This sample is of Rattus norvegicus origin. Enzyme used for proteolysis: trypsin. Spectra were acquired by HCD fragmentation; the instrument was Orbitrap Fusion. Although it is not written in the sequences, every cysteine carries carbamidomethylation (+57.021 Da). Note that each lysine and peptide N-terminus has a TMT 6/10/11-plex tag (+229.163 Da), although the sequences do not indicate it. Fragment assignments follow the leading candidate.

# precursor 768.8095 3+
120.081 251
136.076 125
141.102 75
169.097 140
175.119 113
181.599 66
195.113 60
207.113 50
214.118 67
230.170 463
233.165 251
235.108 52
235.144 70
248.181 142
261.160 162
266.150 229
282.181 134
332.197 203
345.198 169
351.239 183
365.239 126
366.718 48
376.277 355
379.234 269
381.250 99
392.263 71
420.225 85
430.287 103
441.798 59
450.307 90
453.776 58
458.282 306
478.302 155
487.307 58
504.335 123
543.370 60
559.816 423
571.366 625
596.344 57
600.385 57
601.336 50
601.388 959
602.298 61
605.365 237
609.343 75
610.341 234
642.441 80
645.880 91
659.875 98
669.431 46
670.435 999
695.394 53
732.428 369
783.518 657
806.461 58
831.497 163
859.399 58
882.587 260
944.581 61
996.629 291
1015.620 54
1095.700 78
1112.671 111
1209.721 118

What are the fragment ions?
- int PA-CO, 141.102
- int PA, 169.097
- int PP, 195.113
- int VN, 214.118
- intact tag, 230.170
- int PPA, 266.150
- int PAI, 282.181
- b1, 345.198
- y4²⁺, 366.718
- y1, 376.277
- int PPAI, 379.234
- int PAIV, 381.250
- a2, 430.287
- b2, 458.282
- int PPAIV, 478.302
- y2-NH3, 487.307
- y2, 504.335
- a3, 543.370
- b3, 571.366
- y3, 601.388
- y9²⁺, 605.365
- int PPAIVM, 609.343
- a4, 642.441
- b4, 670.435
- y4, 732.428
- b5, 783.518
- y5, 831.497
- b6, 882.587
- y6, 944.581
- b7, 996.629
- y7, 1015.620
- b8, 1095.700
- y8, 1112.671
- y9, 1209.721

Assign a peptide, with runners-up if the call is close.
1. DIIVIVNVPPAIVMPQK, 0.99

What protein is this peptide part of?
Neural cell adhesion molecule 2 (Ncam2, Q6RKB3), residues 200 to 216.

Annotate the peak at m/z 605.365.
The signal at m/z 605.365 corresponds to y9²⁺, namely the last 9 residues (PPAIVMPQK), charge 2+.